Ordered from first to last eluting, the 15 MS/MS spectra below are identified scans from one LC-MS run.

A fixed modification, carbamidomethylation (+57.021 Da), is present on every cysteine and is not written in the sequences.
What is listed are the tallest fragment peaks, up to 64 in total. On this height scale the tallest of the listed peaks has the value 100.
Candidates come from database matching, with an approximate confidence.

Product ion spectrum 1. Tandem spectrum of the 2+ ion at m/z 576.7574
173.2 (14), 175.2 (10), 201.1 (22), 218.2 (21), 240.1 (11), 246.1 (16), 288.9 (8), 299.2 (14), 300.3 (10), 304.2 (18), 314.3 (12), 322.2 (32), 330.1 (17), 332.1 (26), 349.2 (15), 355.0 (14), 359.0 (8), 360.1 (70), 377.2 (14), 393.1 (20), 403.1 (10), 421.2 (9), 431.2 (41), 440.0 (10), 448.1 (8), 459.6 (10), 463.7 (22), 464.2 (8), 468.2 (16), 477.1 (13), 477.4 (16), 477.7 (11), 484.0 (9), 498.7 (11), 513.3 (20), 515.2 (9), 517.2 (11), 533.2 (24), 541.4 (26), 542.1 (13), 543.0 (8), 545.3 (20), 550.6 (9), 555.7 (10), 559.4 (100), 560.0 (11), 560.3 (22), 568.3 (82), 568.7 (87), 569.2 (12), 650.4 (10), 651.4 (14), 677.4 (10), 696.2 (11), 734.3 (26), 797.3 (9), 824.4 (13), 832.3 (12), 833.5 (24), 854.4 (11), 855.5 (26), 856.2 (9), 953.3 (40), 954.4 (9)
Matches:
* GGIAGM[Oxidation]GEAM[Oxidation]AR, 90%
PTMs: oxidation on M6 and oxidation on M10
Monoisotopic mass: 1151.5063 Da
Error: -5.3 ppm
Intensity explained: 15%
Protein: cellulose 1,4-beta-cellobiosidase (non-reducing end) (AB1Y20_001061, A0AB34K770)
Residues: 395-406
Protein's organism: Prymnesium parvum
Fragment assignments:
m/z 175.2: y1
m/z 246.1: y2
m/z 393.1: y3
m/z 464.2: y4
m/z 650.4: y6
m/z 797.3: y7
m/z 854.4: y8
m/z 299.2: b4
m/z 568.7: parent-NH3++

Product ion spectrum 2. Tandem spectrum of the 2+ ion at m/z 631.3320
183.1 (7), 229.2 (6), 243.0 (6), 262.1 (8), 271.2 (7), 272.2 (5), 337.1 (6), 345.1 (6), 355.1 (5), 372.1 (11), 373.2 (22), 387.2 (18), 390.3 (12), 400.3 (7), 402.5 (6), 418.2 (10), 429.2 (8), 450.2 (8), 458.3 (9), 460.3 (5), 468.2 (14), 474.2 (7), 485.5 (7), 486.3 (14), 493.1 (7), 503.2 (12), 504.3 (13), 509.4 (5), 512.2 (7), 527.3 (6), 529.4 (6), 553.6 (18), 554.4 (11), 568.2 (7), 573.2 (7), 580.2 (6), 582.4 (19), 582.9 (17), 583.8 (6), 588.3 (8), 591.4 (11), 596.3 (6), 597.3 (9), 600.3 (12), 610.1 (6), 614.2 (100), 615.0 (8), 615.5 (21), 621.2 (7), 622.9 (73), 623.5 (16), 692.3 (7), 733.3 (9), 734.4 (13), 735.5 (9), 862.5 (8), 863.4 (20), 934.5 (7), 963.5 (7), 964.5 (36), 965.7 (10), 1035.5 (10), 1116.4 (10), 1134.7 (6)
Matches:
* VGAATETELKDK, 99%
PTMs: none
Monoisotopic mass: 1260.6561 Da
Error: -5.3 ppm
Intensity explained: 21%
Protein: Uncharacterized protein (AB1Y20_020727, A0AB34JUF9)
Residues: 405-416
Protein's organism: Prymnesium parvum
Fragment assignments:
m/z 262.1: y2
m/z 390.3: y3
m/z 503.2: y4
m/z 733.3: y6
m/z 862.5: y7
m/z 963.5: y8
m/z 553.6: y10++
m/z 400.3: b5
m/z 529.4: b6
m/z 373.2: y3-NH3
m/z 486.3: y4-NH3
m/z 615.5: y5-NH3
m/z 271.2: a4
m/z 372.1: a5 or y3-H2O

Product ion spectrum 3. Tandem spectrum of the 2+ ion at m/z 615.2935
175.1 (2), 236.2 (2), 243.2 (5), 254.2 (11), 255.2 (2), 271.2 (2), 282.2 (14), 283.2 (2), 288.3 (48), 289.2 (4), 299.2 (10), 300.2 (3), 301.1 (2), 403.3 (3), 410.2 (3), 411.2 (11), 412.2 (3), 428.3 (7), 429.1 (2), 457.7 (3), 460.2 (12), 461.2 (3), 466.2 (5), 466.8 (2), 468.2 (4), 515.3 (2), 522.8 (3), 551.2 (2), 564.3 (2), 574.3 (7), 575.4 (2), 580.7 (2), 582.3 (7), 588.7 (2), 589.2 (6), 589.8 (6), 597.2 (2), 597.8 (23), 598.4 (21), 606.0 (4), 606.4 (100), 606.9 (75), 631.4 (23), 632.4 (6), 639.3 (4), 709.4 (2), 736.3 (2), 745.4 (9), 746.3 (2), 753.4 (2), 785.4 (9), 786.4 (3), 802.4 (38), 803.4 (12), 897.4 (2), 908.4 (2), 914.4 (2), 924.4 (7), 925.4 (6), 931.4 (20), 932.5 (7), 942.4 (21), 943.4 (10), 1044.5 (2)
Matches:
* QGIEGNGNGDLR, 99%
PTMs: none
Monoisotopic mass: 1228.5796 Da
Error: -5.8 ppm
Intensity explained: 68%
Protein: Amine oxidase (AB1Y20_008853, A0AB34IUJ0)
Residues: 72-83
Protein's organism: Prymnesium parvum
Fragment assignments:
m/z 175.1: y1
m/z 288.3: y2
m/z 403.3: y3
m/z 460.2: y4
m/z 574.3: y5
m/z 631.4: y6
m/z 745.4: y7
m/z 802.4: y8
m/z 931.4: y9
m/z 466.2: y9++
m/z 522.8: y10++
m/z 299.2: b3
m/z 428.3: b4
m/z 942.4: b10
m/z 785.4: y8-NH3
m/z 282.2: b3-NH3
m/z 410.2: b4-H2O
m/z 411.2: b4-NH3
m/z 468.2: b5-NH3
m/z 582.3: b6-NH3
m/z 639.3: b7-NH3
m/z 753.4: b8-NH3
m/z 924.4: b10-H2O
m/z 606.4: parent-H2O++
m/z 412.2: b4-NH3 iso1
m/z 429.1: b4 iso1
m/z 461.2: y4 iso1
m/z 575.4: y5 iso1
m/z 632.4: y6 iso1
m/z 746.3: y7 iso1
m/z 786.4: y8-NH3 iso1
m/z 803.4: y8 iso1
m/z 932.5: y9 iso1
m/z 943.4: b10 iso1

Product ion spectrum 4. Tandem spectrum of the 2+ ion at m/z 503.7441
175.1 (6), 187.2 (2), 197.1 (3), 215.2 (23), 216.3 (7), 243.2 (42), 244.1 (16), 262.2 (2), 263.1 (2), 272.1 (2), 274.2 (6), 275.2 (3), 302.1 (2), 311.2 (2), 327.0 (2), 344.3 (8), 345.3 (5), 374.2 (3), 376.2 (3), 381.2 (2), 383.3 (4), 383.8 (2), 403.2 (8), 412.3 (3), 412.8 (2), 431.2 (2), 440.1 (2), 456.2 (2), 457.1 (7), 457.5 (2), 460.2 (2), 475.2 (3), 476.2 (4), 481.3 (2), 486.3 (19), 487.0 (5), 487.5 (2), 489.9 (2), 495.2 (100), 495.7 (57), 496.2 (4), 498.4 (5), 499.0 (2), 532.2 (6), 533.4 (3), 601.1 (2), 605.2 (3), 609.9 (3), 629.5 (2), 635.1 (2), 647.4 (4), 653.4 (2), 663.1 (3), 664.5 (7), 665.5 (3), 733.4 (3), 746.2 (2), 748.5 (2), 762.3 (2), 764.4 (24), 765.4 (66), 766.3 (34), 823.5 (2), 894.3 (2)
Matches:
* LETMEEVR, 99%
PTMs: none
Monoisotopic mass: 1005.4801 Da
Error: -6.4 ppm
Intensity explained: 42%
Protein: GS catalytic domain-containing protein (AB1Y20_016737, A0AB34IBY2)
Residues: 697-704
Protein's organism: Prymnesium parvum
Fragment assignments:
m/z 175.1: y1
m/z 274.2: y2
m/z 403.2: y3
m/z 532.2: y4
m/z 764.4: y6
m/z 243.2: b2
m/z 344.3: b3
m/z 475.2: b4
m/z 733.4: b6
m/z 457.1: b4-H2O
m/z 215.2: a2
m/z 495.2: parent-H2O++

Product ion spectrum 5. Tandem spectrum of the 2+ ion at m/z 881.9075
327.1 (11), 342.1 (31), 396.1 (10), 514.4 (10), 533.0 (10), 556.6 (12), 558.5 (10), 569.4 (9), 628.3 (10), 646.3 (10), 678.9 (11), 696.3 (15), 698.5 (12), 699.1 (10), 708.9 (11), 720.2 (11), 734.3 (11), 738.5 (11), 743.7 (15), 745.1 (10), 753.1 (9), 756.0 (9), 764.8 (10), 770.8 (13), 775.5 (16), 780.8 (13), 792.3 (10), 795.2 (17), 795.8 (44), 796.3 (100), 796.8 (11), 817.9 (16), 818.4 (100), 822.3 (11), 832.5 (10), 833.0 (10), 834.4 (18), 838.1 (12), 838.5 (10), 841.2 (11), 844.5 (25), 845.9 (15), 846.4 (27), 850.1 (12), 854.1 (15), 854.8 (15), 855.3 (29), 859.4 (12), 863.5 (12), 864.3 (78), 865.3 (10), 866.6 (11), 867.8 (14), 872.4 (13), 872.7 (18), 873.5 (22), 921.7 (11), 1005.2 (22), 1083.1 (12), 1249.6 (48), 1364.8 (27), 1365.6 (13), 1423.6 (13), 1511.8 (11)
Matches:
* TAPEDPSQDVLTQM[Oxidation]SK, 90%
PTMs: oxidation on M14
Monoisotopic mass: 1761.8091 Da
Error: -4.9 ppm
Intensity explained: 19%
Protein: Ubiquitin carboxyl-terminal hydrolase (AB1Y20_001974, A0AB34J9S7)
Residues: 370-385
Protein's organism: Prymnesium parvum
Fragment assignments:
m/z 822.3: y7
m/z 1249.6: y11
m/z 796.3: y14++
m/z 514.4: b5
m/z 698.5: b7
m/z 1511.8: b14-H2O
m/z 1364.8: y12 or b13-H2O

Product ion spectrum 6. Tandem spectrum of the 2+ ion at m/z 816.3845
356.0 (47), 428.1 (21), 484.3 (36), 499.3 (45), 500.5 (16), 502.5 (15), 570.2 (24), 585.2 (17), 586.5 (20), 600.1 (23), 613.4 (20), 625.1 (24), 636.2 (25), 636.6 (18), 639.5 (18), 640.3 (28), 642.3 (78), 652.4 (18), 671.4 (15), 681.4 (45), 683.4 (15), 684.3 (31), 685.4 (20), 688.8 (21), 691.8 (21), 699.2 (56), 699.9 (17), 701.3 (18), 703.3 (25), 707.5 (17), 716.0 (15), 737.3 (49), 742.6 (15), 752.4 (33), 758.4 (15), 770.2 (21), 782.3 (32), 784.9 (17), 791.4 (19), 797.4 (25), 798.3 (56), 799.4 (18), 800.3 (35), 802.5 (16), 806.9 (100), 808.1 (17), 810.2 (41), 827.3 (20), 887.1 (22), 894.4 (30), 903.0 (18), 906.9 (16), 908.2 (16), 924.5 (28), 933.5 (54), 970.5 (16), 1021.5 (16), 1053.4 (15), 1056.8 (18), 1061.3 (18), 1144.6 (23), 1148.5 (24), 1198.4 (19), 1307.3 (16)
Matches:
* ASPDLSGAPM[Oxidation]ASINER, 90%
PTMs: oxidation on M10
Monoisotopic mass: 1630.7621 Da
Error: -4.7 ppm
Intensity explained: 24%
Protein: Major facilitator superfamily (MFS) profile domain-containing protein (AB1Y20_009037, A0AB34K3P3)
Residues: 327-342
Protein's organism: Prymnesium parvum
Fragment assignments:
m/z 933.5: y8
m/z 1061.3: y10
m/z 1148.5: y11
m/z 737.3: y14++
m/z 484.3: b5
m/z 699.2: b8
m/z 681.4: b8-H2O
m/z 671.4: y6-H2O or a8
m/z 806.9: parent-H2O++

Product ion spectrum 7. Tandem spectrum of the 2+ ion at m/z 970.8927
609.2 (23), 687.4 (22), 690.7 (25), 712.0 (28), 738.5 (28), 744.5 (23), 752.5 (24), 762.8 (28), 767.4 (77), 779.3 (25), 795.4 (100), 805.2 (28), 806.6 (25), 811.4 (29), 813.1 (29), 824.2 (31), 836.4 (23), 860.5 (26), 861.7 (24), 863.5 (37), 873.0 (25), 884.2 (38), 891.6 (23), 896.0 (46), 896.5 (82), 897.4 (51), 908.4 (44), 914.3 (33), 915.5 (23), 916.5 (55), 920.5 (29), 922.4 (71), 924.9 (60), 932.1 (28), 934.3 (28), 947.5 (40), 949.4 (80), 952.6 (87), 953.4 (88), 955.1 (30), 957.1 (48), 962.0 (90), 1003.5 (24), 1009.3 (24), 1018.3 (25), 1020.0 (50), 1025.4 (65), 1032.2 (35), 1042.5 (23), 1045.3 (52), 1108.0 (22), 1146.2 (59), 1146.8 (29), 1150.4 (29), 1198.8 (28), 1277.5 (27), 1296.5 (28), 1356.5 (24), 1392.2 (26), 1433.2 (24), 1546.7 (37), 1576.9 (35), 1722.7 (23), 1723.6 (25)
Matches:
* ESAPEETTAETGEDGAFAE, 90%
PTMs: none
Monoisotopic mass: 1939.7807 Da
Error: -5.1 ppm
Intensity explained: 25%
Protein: ATP-dependent Clp protease proteolytic subunit (AB1Y20_011583, A0AB34IJG3)
Residues: 260-278
Protein's organism: Prymnesium parvum
Fragment assignments:
m/z 609.2: y6
m/z 738.5: y7
m/z 795.4: y8
m/z 896.5: y9
m/z 1025.4: y10
m/z 744.5: b7
m/z 916.5: b9
m/z 1045.3: b10
m/z 1722.7: b17
m/z 962.0: parent-H2O++
m/z 897.4: y9 iso1
m/z 1723.6: b17 iso1

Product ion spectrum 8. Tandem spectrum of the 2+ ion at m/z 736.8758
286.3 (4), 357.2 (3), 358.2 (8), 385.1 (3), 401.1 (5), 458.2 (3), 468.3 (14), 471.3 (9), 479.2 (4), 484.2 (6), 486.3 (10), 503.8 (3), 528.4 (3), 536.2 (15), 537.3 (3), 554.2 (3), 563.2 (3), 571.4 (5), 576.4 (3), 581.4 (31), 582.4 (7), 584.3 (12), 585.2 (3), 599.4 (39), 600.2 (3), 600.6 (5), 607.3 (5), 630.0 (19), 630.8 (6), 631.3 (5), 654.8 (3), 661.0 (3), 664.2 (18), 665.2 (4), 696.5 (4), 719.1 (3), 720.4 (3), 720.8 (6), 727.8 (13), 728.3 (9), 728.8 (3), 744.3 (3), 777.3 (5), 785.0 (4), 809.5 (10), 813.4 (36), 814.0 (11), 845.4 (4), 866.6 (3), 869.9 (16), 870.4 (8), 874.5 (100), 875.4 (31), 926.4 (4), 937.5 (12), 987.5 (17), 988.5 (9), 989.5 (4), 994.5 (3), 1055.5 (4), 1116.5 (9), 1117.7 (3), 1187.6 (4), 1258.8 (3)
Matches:
* TLAAELPLGAGGSCR, 99%
PTMs: only the fixed ones
Monoisotopic mass: 1471.7453 Da
Error: -5.6 ppm
Intensity explained: 67%
Protein: Uroporphyrinogen-III synthase (AB1Y20_010809, A0AB34ISV9)
Residues: 148-162
Protein's organism: Prymnesium parvum
Fragment assignments:
m/z 479.2: y4
m/z 536.2: y5
m/z 607.3: y6
m/z 664.2: y7
m/z 777.3: y8
m/z 874.5: y9
m/z 987.5: y10
m/z 1116.5: y11
m/z 1187.6: y12
m/z 630.0: y13++
m/z 286.3: b3
m/z 357.2: b4
m/z 486.3: b5
m/z 599.4: b6
m/z 696.5: b7
m/z 809.5: b8
m/z 866.6: b9
m/z 937.5: b10
m/z 994.5: b11
m/z 468.3: b5-H2O
m/z 581.4: b6-H2O
m/z 458.2: a5
m/z 571.4: a6
m/z 727.8: parent-H2O++
m/z 537.3: y5 iso1
m/z 582.4: b6-H2O iso1
m/z 600.2: b6 iso1
m/z 665.2: y7 iso1
m/z 875.4: y9 iso1
m/z 988.5: y10 iso1
m/z 1117.7: y11 iso1

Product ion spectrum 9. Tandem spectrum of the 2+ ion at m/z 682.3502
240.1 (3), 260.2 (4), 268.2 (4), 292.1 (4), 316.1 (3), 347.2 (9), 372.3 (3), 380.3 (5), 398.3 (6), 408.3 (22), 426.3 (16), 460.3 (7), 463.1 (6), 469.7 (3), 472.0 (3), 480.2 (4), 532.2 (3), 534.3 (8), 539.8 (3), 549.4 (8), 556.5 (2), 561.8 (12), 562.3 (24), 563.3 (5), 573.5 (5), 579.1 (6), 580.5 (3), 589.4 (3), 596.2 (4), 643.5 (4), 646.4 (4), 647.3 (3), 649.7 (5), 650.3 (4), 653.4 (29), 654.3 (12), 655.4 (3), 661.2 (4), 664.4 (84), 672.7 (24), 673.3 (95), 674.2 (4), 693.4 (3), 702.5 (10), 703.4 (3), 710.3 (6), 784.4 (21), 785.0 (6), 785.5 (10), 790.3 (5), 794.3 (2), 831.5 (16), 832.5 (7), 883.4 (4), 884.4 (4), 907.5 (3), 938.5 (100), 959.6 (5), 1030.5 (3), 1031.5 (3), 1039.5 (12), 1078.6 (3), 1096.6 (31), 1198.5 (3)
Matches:
* GPIGTPYEGGIFR, 90%
PTMs: none
Monoisotopic mass: 1362.6932 Da
Error: -5.4 ppm
Intensity explained: 42%
Protein: E2 ubiquitin-conjugating enzyme (AB1Y20_022471, A0AB34JGE5)
Residues: 42-54
Protein's organism: Prymnesium parvum
Fragment assignments:
m/z 549.4: y5
m/z 938.5: y8
m/z 469.7: y8++
m/z 1039.5: y9
m/z 1096.6: y10
m/z 268.2: b3
m/z 426.3: b5
m/z 532.2: y5-NH3
m/z 1078.6: y10-H2O
m/z 408.3: b5-H2O
m/z 240.1: a3
m/z 398.3: a5
m/z 673.3: parent-H2O++

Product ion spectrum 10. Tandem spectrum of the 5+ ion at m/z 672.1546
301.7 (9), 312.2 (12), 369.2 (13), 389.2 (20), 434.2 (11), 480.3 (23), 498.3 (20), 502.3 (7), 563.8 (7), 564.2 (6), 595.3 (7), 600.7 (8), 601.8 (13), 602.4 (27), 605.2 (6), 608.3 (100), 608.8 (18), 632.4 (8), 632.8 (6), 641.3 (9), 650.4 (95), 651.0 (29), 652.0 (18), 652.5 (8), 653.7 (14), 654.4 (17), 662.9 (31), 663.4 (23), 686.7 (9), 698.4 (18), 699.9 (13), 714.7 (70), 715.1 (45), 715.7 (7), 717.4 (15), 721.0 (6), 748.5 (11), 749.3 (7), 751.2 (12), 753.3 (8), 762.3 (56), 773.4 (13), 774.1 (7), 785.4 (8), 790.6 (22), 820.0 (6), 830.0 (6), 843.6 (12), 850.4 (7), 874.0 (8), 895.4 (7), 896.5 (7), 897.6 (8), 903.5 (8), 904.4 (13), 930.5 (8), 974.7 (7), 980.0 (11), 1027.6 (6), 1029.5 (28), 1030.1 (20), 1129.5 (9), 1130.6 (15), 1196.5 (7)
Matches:
* TPLPDQVVIHDPKEELFVPPTTSVDPTKEK, 99%
PTMs: none
Monoisotopic mass: 3355.7551 Da
Error: -5.5 ppm
Intensity explained: 44%
Protein: 40S ribosomal protein S3 (AB1Y20_010291, A0AB34K8H5)
Residues: 202-231
Protein's organism: Prymnesium parvum
Fragment assignments:
m/z 602.4: y5
m/z 301.7: y5++
m/z 717.4: y6
m/z 903.5: y8
m/z 601.8: y11++
m/z 650.4: y12++
m/z 699.9: y13++
m/z 773.4: y14++
m/z 830.0: y15++
m/z 714.7: y19+++
m/z 1129.5: y20++
m/z 753.3: y20+++
m/z 312.2: b3
m/z 652.5: b6
m/z 751.2: b7
m/z 850.4: b8
m/z 608.3: b11++
m/z 721.0: b13++
m/z 980.0: b17++
m/z 1029.5: b18++
m/z 897.6: b16-H2O++

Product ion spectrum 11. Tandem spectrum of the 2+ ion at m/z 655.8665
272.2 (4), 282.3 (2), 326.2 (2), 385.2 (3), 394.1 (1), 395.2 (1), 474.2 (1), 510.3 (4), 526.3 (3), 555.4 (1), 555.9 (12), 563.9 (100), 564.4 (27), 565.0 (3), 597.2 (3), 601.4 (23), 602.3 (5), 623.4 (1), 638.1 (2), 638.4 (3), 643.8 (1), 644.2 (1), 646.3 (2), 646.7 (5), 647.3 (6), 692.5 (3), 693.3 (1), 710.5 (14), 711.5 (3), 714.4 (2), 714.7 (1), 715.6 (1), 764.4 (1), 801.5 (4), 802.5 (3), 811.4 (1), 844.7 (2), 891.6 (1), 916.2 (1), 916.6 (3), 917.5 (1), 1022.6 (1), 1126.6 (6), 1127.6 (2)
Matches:
* ALPLDSLPESLR, 99%
PTMs: none
Monoisotopic mass: 1309.7242 Da
Error: -4.4 ppm
Intensity explained: 65%
Protein: TOG domain-containing protein (AB1Y20_001981, A0AB34J849)
Residues: 592-603
Protein's organism: Prymnesium parvum
Fragment assignments:
m/z 601.4: y5
m/z 801.5: y7
m/z 916.6: y8
m/z 1126.6: y10
m/z 563.9: y10++
m/z 510.3: b5
m/z 597.2: b6
m/z 710.5: b7
m/z 692.5: b7-H2O
m/z 602.3: y5 iso1
m/z 711.5: b7 iso1
m/z 802.5: y7 iso1
m/z 917.5: y8 iso1
m/z 1127.6: y10 iso1

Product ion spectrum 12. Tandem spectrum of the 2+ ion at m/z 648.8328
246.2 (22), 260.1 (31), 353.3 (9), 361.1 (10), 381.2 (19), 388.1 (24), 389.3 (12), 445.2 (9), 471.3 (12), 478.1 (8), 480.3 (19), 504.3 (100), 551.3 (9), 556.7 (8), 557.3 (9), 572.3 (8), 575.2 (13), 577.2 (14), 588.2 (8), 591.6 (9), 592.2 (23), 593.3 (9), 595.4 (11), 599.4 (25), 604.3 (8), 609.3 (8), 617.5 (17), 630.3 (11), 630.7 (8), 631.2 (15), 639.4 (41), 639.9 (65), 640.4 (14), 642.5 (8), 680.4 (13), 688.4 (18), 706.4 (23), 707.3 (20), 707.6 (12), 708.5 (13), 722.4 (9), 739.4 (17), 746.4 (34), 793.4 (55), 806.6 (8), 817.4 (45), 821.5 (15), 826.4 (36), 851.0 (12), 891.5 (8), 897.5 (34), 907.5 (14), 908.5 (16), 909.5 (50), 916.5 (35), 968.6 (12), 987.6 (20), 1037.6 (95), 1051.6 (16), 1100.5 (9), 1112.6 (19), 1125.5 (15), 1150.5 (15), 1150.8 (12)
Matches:
* MQQYEIPFIK, 99%
PTMs: none
Monoisotopic mass: 1295.6584 Da
Error: -5.7 ppm
Intensity explained: 39%
Protein: Dolichyl-diphosphooligosaccharide--protein glycosyltransferase subunit 1 (AB1Y20_012009, A0AB34IQ38)
Residues: 244-253
Protein's organism: Prymnesium parvum
Fragment assignments:
m/z 504.3: y4
m/z 617.5: y5
m/z 746.4: y6
m/z 909.5: y7
m/z 1037.6: y8
m/z 388.1: b3
m/z 551.3: b4
m/z 680.4: b5
m/z 793.4: b6
m/z 1150.5: b9
m/z 891.5: y7-H2O
m/z 260.1: b2 or y2
m/z 639.9: parent-H2O++

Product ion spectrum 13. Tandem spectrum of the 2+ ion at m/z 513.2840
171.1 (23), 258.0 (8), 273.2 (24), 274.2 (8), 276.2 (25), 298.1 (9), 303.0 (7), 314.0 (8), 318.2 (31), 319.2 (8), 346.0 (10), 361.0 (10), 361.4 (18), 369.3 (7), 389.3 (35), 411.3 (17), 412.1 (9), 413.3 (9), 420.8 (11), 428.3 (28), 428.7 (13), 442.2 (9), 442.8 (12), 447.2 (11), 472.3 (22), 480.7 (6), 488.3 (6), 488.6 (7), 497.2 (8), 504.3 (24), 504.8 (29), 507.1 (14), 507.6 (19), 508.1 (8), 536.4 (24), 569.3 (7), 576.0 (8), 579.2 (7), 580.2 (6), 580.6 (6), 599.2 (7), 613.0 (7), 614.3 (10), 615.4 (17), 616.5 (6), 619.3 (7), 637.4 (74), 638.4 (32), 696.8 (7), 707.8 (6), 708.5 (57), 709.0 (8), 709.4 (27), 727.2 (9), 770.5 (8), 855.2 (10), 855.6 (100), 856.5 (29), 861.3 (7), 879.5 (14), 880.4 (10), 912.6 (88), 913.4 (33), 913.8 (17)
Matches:
* IGFATFLEK, 99%
PTMs: none
Monoisotopic mass: 1024.5593 Da
Error: -5.7 ppm
Intensity explained: 57%
Protein: Amine oxidase (AB1Y20_022951, A0AB34JET0)
Residues: 196-204
Protein's organism: Prymnesium parvum
Fragment assignments:
m/z 276.2: y2
m/z 536.4: y4
m/z 637.4: y5
m/z 708.5: y6
m/z 855.6: y7
m/z 428.3: y7++
m/z 912.6: y8
m/z 171.1: b2
m/z 318.2: b3
m/z 879.5: b8
m/z 472.3: b5-H2O
m/z 389.3: y3 or b4
m/z 504.3: parent-H2O++
m/z 638.4: y5 iso1
m/z 856.5: y7 iso1
m/z 880.4: b8 iso1
m/z 913.4: y8 iso1

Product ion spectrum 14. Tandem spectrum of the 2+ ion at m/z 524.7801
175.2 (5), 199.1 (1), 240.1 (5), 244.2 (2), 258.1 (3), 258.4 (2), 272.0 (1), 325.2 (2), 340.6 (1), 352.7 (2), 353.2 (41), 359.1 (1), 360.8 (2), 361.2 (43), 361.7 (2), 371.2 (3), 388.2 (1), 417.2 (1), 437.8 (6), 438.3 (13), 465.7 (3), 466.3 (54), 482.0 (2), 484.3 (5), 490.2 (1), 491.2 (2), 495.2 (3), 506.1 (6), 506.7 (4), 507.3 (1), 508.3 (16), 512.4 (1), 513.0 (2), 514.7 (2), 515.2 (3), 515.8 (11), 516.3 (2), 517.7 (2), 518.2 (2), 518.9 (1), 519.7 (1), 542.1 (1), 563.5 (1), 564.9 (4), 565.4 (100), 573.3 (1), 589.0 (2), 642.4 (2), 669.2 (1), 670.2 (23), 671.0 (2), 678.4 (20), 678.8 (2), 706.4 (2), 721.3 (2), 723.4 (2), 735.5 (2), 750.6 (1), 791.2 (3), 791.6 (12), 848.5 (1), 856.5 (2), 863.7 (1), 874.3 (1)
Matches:
* EQLLGFWR, 99%
PTMs: none
Monoisotopic mass: 1047.5502 Da
Error: -4.3 ppm
Intensity explained: 76%
Protein: Plastid lipid-associated protein/fibrillin conserved domain-containing protein (AB1Y20_021516, A0AB34JIG7)
Residues: 362-369
Protein's organism: Prymnesium parvum
Fragment assignments:
m/z 175.2: y1
m/z 361.2: y2
m/z 508.3: y3
m/z 565.4: y4
m/z 678.4: y5
m/z 791.6: y6
m/z 258.1: b2
m/z 371.2: b3
m/z 484.3: b4
m/z 491.2: y3-NH3
m/z 240.1: b2-H2O
m/z 353.2: b3-H2O
m/z 466.3: b4-H2O
m/z 670.2: b6-H2O
m/z 856.5: b7-H2O
m/z 515.8: parent-H2O++

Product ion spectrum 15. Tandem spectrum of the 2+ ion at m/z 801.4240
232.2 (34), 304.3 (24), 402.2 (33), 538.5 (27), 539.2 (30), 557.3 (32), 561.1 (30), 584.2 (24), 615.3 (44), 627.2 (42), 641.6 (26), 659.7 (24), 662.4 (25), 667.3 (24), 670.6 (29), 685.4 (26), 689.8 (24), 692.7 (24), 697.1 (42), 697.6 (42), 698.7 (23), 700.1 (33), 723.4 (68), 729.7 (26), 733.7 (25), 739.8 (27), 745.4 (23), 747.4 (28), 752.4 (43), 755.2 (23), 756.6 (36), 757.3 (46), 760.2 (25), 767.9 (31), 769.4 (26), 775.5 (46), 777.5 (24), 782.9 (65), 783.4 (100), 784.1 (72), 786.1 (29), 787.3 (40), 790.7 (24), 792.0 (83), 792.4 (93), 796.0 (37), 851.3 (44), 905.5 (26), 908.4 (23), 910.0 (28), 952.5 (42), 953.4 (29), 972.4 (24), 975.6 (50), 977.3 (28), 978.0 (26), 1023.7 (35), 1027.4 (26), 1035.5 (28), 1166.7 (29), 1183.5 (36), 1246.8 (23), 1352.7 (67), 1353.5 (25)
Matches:
* NQLTAVSLLTDAAER, 90%
PTMs: none
Monoisotopic mass: 1600.8420 Da
Error: -5.4 ppm
Intensity explained: 16%
Protein: Uncharacterized protein (AB1Y20_020897, A0AB34JVZ4)
Residues: 1596-1610
Protein's organism: Prymnesium parvum
Fragment assignments:
m/z 304.3: y2
m/z 561.1: y5
m/z 662.4: y6
m/z 775.5: y7
m/z 975.6: y9
m/z 1246.8: y12
m/z 627.2: b6
m/z 1023.7: b10-H2O
m/z 792.4: parent-H2O++

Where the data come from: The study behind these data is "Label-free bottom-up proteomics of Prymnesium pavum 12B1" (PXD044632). Sample: Prymnesium parvum. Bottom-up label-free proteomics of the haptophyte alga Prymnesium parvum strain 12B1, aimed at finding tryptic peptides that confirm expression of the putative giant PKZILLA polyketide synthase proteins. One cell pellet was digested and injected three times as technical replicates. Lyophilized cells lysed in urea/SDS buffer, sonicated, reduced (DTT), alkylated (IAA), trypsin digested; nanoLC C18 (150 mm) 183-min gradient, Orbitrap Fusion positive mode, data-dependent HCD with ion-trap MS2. Digestion enzyme: trypsin. Spectra from Orbitrap Fusion, fragmentation method CID. Low-resolution MS/MS; allow 0.5 m/z on fragment masses.